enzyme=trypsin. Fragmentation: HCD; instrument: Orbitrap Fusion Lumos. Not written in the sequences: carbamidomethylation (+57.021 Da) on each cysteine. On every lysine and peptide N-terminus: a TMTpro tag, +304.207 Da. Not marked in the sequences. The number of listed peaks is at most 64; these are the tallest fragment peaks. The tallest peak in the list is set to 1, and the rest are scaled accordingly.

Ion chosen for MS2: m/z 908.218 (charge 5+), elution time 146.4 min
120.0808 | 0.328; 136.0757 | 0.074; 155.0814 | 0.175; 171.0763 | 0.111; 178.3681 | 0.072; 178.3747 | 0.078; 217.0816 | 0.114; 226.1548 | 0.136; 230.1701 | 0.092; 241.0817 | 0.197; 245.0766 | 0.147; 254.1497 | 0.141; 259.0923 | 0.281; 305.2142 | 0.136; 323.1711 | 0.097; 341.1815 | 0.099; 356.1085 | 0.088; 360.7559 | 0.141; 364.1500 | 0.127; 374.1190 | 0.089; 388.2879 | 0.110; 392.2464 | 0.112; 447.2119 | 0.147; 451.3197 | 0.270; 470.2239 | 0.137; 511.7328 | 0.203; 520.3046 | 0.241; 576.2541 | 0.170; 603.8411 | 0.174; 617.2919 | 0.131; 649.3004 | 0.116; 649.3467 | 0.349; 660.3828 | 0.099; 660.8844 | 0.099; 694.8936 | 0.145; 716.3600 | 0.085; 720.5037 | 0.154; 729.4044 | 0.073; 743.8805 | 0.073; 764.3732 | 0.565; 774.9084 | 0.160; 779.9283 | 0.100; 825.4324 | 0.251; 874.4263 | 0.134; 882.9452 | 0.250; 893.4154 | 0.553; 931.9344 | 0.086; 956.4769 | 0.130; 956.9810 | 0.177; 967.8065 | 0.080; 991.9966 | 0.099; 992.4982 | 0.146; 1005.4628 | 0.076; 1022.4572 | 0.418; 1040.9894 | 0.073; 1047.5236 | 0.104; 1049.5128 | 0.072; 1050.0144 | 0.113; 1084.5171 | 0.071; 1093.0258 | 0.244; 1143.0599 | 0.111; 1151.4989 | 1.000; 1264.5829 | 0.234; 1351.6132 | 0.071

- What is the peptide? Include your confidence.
  SQEDEEEISTSPGVSEFVSDAFDTCS(+79.97)LNQEDLRK, probability 0.99

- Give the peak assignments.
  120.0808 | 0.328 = imm. F; 136.0757 | 0.074 = unassigned; 155.0814 | 0.175 = internal PG; 171.0763 | 0.111 = unassigned; 178.3681 | 0.072 = unassigned; 178.3747 | 0.078 = unassigned; 217.0816 | 0.114 = internal SE; 226.1548 | 0.136 = unassigned; 230.1701 | 0.092 = unassigned; 241.0817 | 0.197 = internal EE-H2O; 245.0766 | 0.147 = internal ED; 254.1497 | 0.141 = internal PGV; 259.0923 | 0.281 = internal EE; 305.2142 | 0.136 = tag ion; 323.1711 | 0.097 = unassigned; 341.1815 | 0.099 = internal SPGV; 356.1085 | 0.088 = internal EDE-H2O; 360.7559 | 0.141 = y3++; 364.1500 | 0.127 = internal SEF; 374.1190 | 0.089 = internal EDE; 388.2879 | 0.110 = unassigned; 392.2464 | 0.112 = b1; 447.2119 | 0.147 = unassigned; 451.3197 | 0.270 = y1; 470.2239 | 0.137 = internal PGVSE; 511.7328 | 0.203 = unassigned; 520.3046 | 0.241 = b2; 576.2541 | 0.170 = unassigned; 603.8411 | 0.174 = y7++; 617.2919 | 0.131 = internal PGVSEF; 649.3004 | 0.116 = unassigned; 649.3467 | 0.349 = b3; 660.3828 | 0.099 = y8++; 660.8844 | 0.099 = y8++ M+1; 694.8936 | 0.145 = y9-H3PO4++; 716.3600 | 0.085 = unassigned; 720.5037 | 0.154 = y3; 729.4044 | 0.073 = unassigned; 743.8805 | 0.073 = y9++; 764.3732 | 0.565 = b4; 774.9084 | 0.160 = y10-H3PO4++; 779.9283 | 0.100 = unassigned; 825.4324 | 0.251 = y11-H3PO4++; 874.4263 | 0.134 = y11++; 882.9452 | 0.250 = y12-H3PO4++; 893.4154 | 0.553 = b5; 931.9344 | 0.086 = y12++; 956.4769 | 0.130 = y13-H3PO4++; 956.9810 | 0.177 = y13-H3PO4++ M+1; 967.8065 | 0.080 = unassigned; 991.9966 | 0.099 = y14-H3PO4++; 992.4982 | 0.146 = y14-H3PO4++ M+1; 1005.4628 | 0.076 = y13++; 1022.4572 | 0.418 = b6; 1040.9894 | 0.073 = y14++; 1047.5236 | 0.104 = unassigned; 1049.5128 | 0.072 = y15-H3PO4++; 1050.0144 | 0.113 = y15-H3PO4++ M+1; 1084.5171 | 0.071 = unassigned; 1093.0258 | 0.244 = y16-H3PO4++; 1143.0599 | 0.111 = unassigned; 1151.4989 | 1.000 = b7; 1264.5829 | 0.234 = b8; 1351.6132 | 0.071 = b9

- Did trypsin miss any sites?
  No cut occurred after R33, so the count is 1.

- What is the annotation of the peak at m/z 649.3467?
  Identity of m/z 649.3467: b3 - the first 3 residues (SQE), charge 1+.

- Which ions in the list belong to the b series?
  b1, b2, b3, b4, b5, b6, b7, b8 and b9.

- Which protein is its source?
  Synapse-associated protein 1 (Syap1, Q9D5V6), residues 273 to 306.